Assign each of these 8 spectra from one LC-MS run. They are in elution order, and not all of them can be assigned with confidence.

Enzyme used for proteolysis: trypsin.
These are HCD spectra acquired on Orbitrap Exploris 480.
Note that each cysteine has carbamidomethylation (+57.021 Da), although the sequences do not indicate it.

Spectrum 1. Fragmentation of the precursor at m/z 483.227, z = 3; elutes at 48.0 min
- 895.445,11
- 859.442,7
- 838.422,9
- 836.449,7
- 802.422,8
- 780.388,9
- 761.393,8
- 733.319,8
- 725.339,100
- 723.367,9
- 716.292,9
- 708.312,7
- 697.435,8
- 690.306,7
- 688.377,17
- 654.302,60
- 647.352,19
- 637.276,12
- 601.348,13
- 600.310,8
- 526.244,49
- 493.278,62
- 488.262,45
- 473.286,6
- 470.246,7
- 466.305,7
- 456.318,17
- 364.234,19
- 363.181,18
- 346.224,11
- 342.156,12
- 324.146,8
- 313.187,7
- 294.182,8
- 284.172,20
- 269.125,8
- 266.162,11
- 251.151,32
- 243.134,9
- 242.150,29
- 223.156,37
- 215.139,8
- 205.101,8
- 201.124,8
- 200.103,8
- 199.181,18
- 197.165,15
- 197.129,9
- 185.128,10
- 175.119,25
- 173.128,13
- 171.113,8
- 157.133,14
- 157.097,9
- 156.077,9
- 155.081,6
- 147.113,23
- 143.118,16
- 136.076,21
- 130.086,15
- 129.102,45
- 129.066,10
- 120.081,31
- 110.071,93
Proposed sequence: no reliable match
Several fragments fit a peptide of similar m/z: HIIEPGNSIGFHK [z=3] - 147.113 (y_1); 251.151 (b_2); 284.172 (y_2); 364.234 (b_3); 488.262 (y_4); 493.278 (b_4); 601.348 (y_5); 647.352 (b_6); 688.377 (y_6); 761.393 (b_7); 802.422 (y_7); 859.442 (y_8)

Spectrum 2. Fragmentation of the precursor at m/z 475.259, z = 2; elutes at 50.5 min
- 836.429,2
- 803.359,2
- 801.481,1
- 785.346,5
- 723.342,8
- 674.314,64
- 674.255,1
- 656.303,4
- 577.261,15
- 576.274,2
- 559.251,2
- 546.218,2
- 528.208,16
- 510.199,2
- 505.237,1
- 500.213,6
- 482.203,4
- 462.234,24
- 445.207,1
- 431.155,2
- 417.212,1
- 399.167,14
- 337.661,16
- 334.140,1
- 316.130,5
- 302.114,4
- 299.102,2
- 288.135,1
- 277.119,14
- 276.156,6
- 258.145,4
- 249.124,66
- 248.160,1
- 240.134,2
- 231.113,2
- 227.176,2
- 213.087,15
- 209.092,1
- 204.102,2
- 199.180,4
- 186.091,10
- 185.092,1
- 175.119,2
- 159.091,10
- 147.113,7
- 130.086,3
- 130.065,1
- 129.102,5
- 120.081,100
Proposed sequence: ILFANSER
Estimated probability: 0.80
Not ruled out: none found
Peak assignments:
- 836.429,2 = y_7
- 803.359,2 = ?
- 801.481,1 = ?
- 785.346,5 = ?
- 723.342,8 = y_6
- 674.314,64 = ?
- 674.255,1 = ?
- 656.303,4 = ?
- 577.261,15 = ?
- 576.274,2 = y_5
- 559.251,2 = y_5-NH3
- 546.218,2 = ?
- 528.208,16 = ?
- 510.199,2 = ?
- 505.237,1 = y_4
- 500.213,6 = ?
- 482.203,4 = ?
- 462.234,24 = ?
- 445.207,1 = ?
- 431.155,2 = ?
- 417.212,1 = ?
- 399.167,14 = ?
- 337.661,16 = ?
- 334.140,1 = ?
- 316.130,5 = ?
- 302.114,4 = ?
- 299.102,2 = ?
- 288.135,1 = ?
- 277.119,14 = ?
- 276.156,6 = ?
- 258.145,4 = ?
- 249.124,66 = ?
- 248.160,1 = ?
- 240.134,2 = ?
- 231.113,2 = ?
- 227.176,2 = b_2
- 213.087,15 = ?
- 209.092,1 = ?
- 204.102,2 = ?
- 199.180,4 = a_2
- 186.091,10 = ?
- 185.092,1 = ?
- 175.119,2 = y_1
- 159.091,10 = ?
- 147.113,7 = ?
- 130.086,3 = ?
- 130.065,1 = ?
- 129.102,5 = ?
- 120.081,100 = imm. F
Probable second peptide in the scan: FEPDWEK [z=2] - 147.113 (y_1); 276.156 (y_2); 277.119 (b_2); 462.234 (y_3); 577.261 (y_4); 674.314 (y_5); 803.359 (y_6)

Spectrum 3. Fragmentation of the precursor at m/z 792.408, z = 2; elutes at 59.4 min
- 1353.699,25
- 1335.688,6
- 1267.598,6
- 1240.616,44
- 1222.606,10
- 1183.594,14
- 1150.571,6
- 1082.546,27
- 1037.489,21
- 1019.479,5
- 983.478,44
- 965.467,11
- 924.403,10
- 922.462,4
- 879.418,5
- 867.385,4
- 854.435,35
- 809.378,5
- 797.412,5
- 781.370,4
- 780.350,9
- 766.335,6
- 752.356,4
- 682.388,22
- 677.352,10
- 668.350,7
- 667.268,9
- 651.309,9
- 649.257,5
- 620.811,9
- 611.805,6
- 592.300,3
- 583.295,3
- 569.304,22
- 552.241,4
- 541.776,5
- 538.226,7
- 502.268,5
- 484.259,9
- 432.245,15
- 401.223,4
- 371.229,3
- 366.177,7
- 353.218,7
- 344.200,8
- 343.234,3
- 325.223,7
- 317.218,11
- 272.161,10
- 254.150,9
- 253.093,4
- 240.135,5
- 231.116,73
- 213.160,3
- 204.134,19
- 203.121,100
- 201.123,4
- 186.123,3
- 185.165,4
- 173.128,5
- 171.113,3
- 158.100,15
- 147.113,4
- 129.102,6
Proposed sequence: MVLGTVEGDLHDIGK
Estimated probability: 0.99
Not ruled out: none found
PTMs: none
Matched intensity: 80%
Peak assignments:
- 1353.699,25 = y_13
- 1335.688,6 = y_13-H2O
- 1267.598,6 = b_12
- 1240.616,44 = y_12
- 1222.606,10 = y_12-H2O
- 1183.594,14 = y_11
- 1150.571,6 = ?
- 1082.546,27 = y_10
- 1037.489,21 = ?
- 1019.479,5 = ?
- 983.478,44 = y_9
- 965.467,11 = y_9-H2O
- 924.403,10 = ?
- 922.462,4 = ?
- 879.418,5 = ?
- 867.385,4 = ?
- 854.435,35 = y_8
- 809.378,5 = ?
- 797.412,5 = y_7
- 781.370,4 = ?
- 780.350,9 = ?
- 766.335,6 = ?
- 752.356,4 = ?
- 682.388,22 = y_6
- 677.352,10 = y_13^2
- 668.350,7 = y_13-H2O^2
- 667.268,9 = ?
- 651.309,9 = ?
- 649.257,5 = ?
- 620.811,9 = y_12^2
- 611.805,6 = y_12-H2O^2
- 592.300,3 = y_11^2
- 583.295,3 = y_11-H2O^2
- 569.304,22 = y_5
- 552.241,4 = ?
- 541.776,5 = y_10^2
- 538.226,7 = ?
- 502.268,5 = b_5
- 484.259,9 = b_5-H2O
- 432.245,15 = y_4
- 401.223,4 = b_4
- 371.229,3 = internal-VLGT
- 366.177,7 = internal-DLH
- 353.218,7 = ?
- 344.200,8 = b_3
- 343.234,3 = ?
- 325.223,7 = ?
- 317.218,11 = y_3
- 272.161,10 = internal-LGT
- 254.150,9 = internal-LGT-H2O
- 253.093,4 = internal-HD
- 240.135,5 = ?
- 231.116,73 = b_2
- 213.160,3 = internal-VL
- 204.134,19 = y_2
- 203.121,100 = a_2
- 201.123,4 = internal-TV
- 186.123,3 = y_2-H2O
- 185.165,4 = internal-VL-CO
- 173.128,5 = internal-TV-CO
- 171.113,3 = internal-LG
- 158.100,15 = ?
- 147.113,4 = y_1
- 129.102,6 = y_1-H2O

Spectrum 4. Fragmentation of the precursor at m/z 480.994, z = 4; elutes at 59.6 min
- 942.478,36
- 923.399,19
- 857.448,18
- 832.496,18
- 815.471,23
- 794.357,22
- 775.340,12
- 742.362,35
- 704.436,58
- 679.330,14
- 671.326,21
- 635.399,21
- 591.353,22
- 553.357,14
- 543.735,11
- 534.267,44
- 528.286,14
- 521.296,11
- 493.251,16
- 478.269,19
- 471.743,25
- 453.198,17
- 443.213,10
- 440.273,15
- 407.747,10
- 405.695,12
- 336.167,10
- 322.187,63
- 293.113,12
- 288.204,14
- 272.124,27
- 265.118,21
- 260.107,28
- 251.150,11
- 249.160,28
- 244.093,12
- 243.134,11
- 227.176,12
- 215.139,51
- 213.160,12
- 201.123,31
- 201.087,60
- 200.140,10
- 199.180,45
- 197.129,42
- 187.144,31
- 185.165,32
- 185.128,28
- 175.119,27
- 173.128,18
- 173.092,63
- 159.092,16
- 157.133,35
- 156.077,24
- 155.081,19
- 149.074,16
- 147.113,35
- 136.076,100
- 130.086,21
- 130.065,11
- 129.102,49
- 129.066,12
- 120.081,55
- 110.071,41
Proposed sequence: IVDDMELM[+15.9949]EYLIHRK
Estimated probability: 0.70
Not ruled out: IVDDM[+15.9949]ELMEYLIHRK (confidence 0.20)
Peak assignments (best match):
- 942.478,36 = ?
- 923.399,19 = ?
- 857.448,18 = ?
- 832.496,18 = ?
- 815.471,23 = ?
- 794.357,22 = ?
- 775.340,12 = ?
- 742.362,35 = ?
- 704.436,58 = ?
- 679.330,14 = ?
- 671.326,21 = ?
- 635.399,21 = ?
- 591.353,22 = ?
- 553.357,14 = y_4
- 543.735,11 = ?
- 534.267,44 = ?
- 528.286,14 = ?
- 521.296,11 = ?
- 493.251,16 = ?
- 478.269,19 = ?
- 471.743,25 = ?
- 453.198,17 = ?
- 443.213,10 = b_4
- 440.273,15 = y_3
- 407.747,10 = ?
- 405.695,12 = ?
- 336.167,10 = ?
- 322.187,63 = ?
- 293.113,12 = ?
- 288.204,14 = ?
- 272.124,27 = ?
- 265.118,21 = ?
- 260.107,28 = ?
- 251.150,11 = ?
- 249.160,28 = ?
- 244.093,12 = ?
- 243.134,11 = ?
- 227.176,12 = ?
- 215.139,51 = ?
- 213.160,12 = b_2
- 201.123,31 = ?
- 201.087,60 = ?
- 200.140,10 = ?
- 199.180,45 = ?
- 197.129,42 = ?
- 187.144,31 = ?
- 185.165,32 = a_2
- 185.128,28 = ?
- 175.119,27 = ?
- 173.128,18 = ?
- 173.092,63 = ?
- 159.092,16 = ?
- 157.133,35 = ?
- 156.077,24 = ?
- 155.081,19 = ?
- 149.074,16 = ?
- 147.113,35 = y_1
- 136.076,100 = imm. Y
- 130.086,21 = y_1-NH3
- 130.065,11 = ?
- 129.102,49 = y_1-H2O
- 129.066,12 = ?
- 120.081,55 = ?
- 110.071,41 = imm. H
Probable second peptide in the scan: AEALISIAHPDFR [z=3] - 175.119 (y_1); 201.087 (b_2); 272.124 (b_3); 322.187 (y_2); 534.267 (y_4); 671.326 (y_5); 742.362 (y_6); 942.478 (y_8)

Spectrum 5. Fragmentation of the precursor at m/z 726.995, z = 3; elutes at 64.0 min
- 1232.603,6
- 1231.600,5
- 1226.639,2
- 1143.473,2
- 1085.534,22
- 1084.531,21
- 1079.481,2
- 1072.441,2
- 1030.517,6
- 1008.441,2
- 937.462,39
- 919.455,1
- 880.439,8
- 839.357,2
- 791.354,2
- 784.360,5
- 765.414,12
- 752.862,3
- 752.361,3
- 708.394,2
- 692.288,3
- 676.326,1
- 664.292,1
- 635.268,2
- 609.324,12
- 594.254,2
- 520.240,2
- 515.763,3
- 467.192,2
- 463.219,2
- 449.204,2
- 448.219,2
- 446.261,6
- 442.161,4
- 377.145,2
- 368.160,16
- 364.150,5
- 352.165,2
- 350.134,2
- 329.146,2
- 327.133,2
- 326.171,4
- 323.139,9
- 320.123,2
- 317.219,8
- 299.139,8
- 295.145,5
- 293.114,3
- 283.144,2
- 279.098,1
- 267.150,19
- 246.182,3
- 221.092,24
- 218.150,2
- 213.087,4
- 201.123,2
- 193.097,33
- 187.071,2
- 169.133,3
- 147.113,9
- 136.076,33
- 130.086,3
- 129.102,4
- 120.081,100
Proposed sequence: YYDAVPDIVAHYM[+15.9949]DEYAK
Estimated probability: 0.90
Not ruled out: none found
PTMs: oxidation on M13
Matched intensity: 17%
Peak assignments:
- 1232.603,6 = ?
- 1231.600,5 = ?
- 1226.639,2 = ?
- 1143.473,2 = y_9
- 1085.534,22 = ?
- 1084.531,21 = ?
- 1079.481,2 = y_9-CH4SO
- 1072.441,2 = y_8
- 1030.517,6 = ?
- 1008.441,2 = y_8-CH4SO
- 937.462,39 = ?
- 919.455,1 = ?
- 880.439,8 = ?
- 839.357,2 = ?
- 791.354,2 = ?
- 784.360,5 = y_13^2
- 765.414,12 = ?
- 752.862,3 = y_13-CH4SO^2 M+1
- 752.361,3 = y_13-CH4SO^2
- 708.394,2 = ?
- 692.288,3 = ?
- 676.326,1 = ?
- 664.292,1 = ?
- 635.268,2 = ?
- 609.324,12 = ?
- 594.254,2 = b_5-H2O
- 520.240,2 = ?
- 515.763,3 = ?
- 467.192,2 = ?
- 463.219,2 = ?
- 449.204,2 = ?
- 448.219,2 = ?
- 446.261,6 = ?
- 442.161,4 = b_3
- 377.145,2 = ?
- 368.160,16 = ?
- 364.150,5 = ?
- 352.165,2 = ?
- 350.134,2 = ?
- 329.146,2 = ?
- 327.133,2 = b_2
- 326.171,4 = ?
- 323.139,9 = ?
- 320.123,2 = ?
- 317.219,8 = ?
- 299.139,8 = a_2
- 295.145,5 = ?
- 293.114,3 = ?
- 283.144,2 = ?
- 279.098,1 = ?
- 267.150,19 = ?
- 246.182,3 = ?
- 221.092,24 = ?
- 218.150,2 = y_2
- 213.087,4 = ?
- 201.123,2 = y_2-NH3
- 193.097,33 = ?
- 187.071,2 = ?
- 169.133,3 = ?
- 147.113,9 = y_1
- 136.076,33 = imm. Y
- 130.086,3 = y_1-NH3
- 129.102,4 = y_1-H2O
- 120.081,100 = ?
Probable second peptide in the scan: GYFFGDGVYEAVK [z=2] - 221.092 (b_2); 246.182 (y_2); 317.219 (y_3); 368.160 (b_3); 446.261 (y_4); 609.324 (y_5); 708.394 (y_6); 765.414 (y_7); 880.439 (y_8); 937.462 (y_9); 1084.531 (y_10); 1231.600 (y_11)

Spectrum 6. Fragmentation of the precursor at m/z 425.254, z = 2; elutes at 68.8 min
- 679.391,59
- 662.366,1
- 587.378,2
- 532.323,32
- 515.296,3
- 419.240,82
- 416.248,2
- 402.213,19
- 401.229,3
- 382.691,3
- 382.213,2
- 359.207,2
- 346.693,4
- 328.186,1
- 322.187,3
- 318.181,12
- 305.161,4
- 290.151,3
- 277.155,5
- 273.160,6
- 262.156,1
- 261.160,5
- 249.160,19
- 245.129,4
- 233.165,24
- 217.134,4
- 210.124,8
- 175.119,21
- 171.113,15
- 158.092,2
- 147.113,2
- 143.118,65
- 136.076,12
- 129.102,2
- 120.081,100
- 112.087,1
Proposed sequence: GLFLPFR
Estimated probability: 0.95
Not ruled out: none found
PTMs: none
Matched intensity: 86%
Peak assignments:
- 679.391,59 = y_5
- 662.366,1 = y_5-NH3
- 587.378,2 = ?
- 532.323,32 = y_4
- 515.296,3 = y_4-NH3
- 419.240,82 = y_3
- 416.248,2 = prec-H2O^2
- 402.213,19 = y_3-NH3
- 401.229,3 = y_3-H2O
- 382.691,3 = ?
- 382.213,2 = ?
- 359.207,2 = ?
- 346.693,4 = ?
- 328.186,1 = ?
- 322.187,3 = y_2
- 318.181,12 = b_3
- 305.161,4 = y_2-NH3
- 290.151,3 = ?
- 277.155,5 = ?
- 273.160,6 = ?
- 262.156,1 = ?
- 261.160,5 = internal-LF
- 249.160,19 = ?
- 245.129,4 = internal-PF
- 233.165,24 = internal-LF-CO
- 217.134,4 = internal-PF-CO
- 210.124,8 = ?
- 175.119,21 = y_1
- 171.113,15 = b_2
- 158.092,2 = y_1-NH3
- 147.113,2 = ?
- 143.118,65 = a_2
- 136.076,12 = ?
- 129.102,2 = ?
- 120.081,100 = imm. F
- 112.087,1 = imm. R-NH3

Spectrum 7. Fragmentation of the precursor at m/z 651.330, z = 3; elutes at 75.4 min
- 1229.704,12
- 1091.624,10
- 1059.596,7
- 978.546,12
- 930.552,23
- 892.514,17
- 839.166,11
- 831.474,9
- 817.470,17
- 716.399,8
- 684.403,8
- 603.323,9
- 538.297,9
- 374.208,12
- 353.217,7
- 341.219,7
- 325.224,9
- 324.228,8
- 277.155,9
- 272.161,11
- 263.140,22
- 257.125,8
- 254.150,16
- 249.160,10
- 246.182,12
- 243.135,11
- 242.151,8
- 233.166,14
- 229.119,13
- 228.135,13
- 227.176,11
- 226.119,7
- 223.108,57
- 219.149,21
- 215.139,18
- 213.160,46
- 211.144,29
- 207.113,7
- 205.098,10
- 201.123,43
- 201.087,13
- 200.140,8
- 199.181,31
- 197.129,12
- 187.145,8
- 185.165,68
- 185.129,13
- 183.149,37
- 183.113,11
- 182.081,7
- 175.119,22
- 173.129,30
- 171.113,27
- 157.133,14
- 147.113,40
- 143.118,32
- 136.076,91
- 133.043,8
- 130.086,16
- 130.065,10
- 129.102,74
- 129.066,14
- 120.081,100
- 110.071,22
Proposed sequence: unidentified

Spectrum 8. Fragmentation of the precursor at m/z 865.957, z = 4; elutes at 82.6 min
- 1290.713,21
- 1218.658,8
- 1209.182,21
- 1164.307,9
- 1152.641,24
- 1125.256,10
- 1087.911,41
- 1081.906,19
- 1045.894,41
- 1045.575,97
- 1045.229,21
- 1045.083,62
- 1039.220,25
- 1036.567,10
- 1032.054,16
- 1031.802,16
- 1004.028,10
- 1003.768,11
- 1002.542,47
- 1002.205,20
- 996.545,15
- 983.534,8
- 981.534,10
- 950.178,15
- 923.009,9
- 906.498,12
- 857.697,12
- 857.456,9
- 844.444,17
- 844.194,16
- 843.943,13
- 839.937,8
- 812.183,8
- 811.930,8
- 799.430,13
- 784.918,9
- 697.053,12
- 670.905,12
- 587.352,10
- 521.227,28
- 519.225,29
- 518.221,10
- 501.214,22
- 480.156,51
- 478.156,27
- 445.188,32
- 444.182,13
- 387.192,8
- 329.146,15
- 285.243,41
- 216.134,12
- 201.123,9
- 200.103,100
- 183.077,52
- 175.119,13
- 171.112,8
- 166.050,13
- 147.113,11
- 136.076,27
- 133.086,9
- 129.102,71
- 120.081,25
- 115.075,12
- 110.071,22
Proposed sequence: AQEQGVMHYISKPFDLFELRDVVRDLLNK
Estimated probability: 0.90
Not ruled out: none found
PTMs: none
Matched intensity: 46%
Peak assignments:
- 1290.713,21 = y_21^2
- 1218.658,8 = ?
- 1209.182,21 = y_20^2
- 1164.307,9 = ?
- 1152.641,24 = y_19^2
- 1125.256,10 = ?
- 1087.911,41 = y_27^3
- 1081.906,19 = ?
- 1045.894,41 = ?
- 1045.575,97 = ?
- 1045.229,21 = ?
- 1045.083,62 = y_17^2
- 1039.220,25 = ?
- 1036.567,10 = y_17-NH3^2
- 1032.054,16 = ?
- 1031.802,16 = ?
- 1004.028,10 = ?
- 1003.768,11 = ?
- 1002.542,47 = y_25^3 M+1
- 1002.205,20 = y_25^3
- 996.545,15 = y_16^2
- 983.534,8 = ?
- 981.534,10 = ?
- 950.178,15 = y_23^3
- 923.009,9 = y_15^2
- 906.498,12 = y_22^3
- 857.697,12 = ?
- 857.456,9 = ?
- 844.444,17 = ?
- 844.194,16 = ?
- 843.943,13 = ?
- 839.937,8 = ?
- 812.183,8 = ?
- 811.930,8 = ?
- 799.430,13 = ?
- 784.918,9 = ?
- 697.053,12 = y_17^3
- 670.905,12 = y_11^2
- 587.352,10 = ?
- 521.227,28 = ?
- 519.225,29 = ?
- 518.221,10 = ?
- 501.214,22 = ?
- 480.156,51 = ?
- 478.156,27 = ?
- 445.188,32 = ?
- 444.182,13 = ?
- 387.192,8 = ?
- 329.146,15 = b_3
- 285.243,41 = ?
- 216.134,12 = ?
- 201.123,9 = ?
- 200.103,100 = b_2
- 183.077,52 = b_2-NH3
- 175.119,13 = ?
- 171.112,8 = ?
- 166.050,13 = ?
- 147.113,11 = y_1
- 136.076,27 = imm. Y
- 133.086,9 = ?
- 129.102,71 = y_1-H2O
- 120.081,25 = imm. F
- 115.075,12 = ?
- 110.071,22 = imm. H